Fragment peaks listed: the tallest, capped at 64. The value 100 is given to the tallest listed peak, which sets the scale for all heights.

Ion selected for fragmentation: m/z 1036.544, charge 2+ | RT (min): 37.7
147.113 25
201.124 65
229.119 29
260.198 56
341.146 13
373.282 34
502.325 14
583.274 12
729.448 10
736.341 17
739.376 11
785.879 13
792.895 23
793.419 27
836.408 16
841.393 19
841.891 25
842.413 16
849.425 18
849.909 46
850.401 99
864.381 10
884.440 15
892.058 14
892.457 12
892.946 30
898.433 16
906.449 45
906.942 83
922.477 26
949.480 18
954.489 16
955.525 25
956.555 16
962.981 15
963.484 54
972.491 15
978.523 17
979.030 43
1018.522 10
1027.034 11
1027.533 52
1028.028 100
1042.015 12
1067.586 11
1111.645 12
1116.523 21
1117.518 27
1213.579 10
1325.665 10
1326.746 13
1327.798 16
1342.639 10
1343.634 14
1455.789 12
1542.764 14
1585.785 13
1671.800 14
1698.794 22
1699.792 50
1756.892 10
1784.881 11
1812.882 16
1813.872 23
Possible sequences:
  DLSGN[Deamidated]EESKRPENLEILK (60%)
Neutral mass: 2071.073 Da
Peak labels: precursor-NH3++ 1028.028, b15++ 850.401, b16++ 906.942, a2 201.124, y2 260.198, b17++ 963.484, precursor-H2O++ 1027.533, b15 1699.792, y17++ 979.030, y3 373.282, b2 229.119, b10 1117.518, y16++ 922.477, y1 147.113, b15-NH3++ 841.891, b16 isotope 1813.872, b15-H2O++ 841.393, b17-H2O++ 954.489, b16-NH3++ 898.433, b16 1812.882, b12 1343.634, y4 502.325, b14++ 785.879, int PEN 341.146, y12 1455.789, y9 1111.645, int PENLE 583.274, a16 1784.881, y15 1756.892, y6 729.448

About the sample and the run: Taxonomy: Dictyostelium discoideum. The proteins had been digested by trypsin. Data were collected with HCD fragmentation on Q Exactive.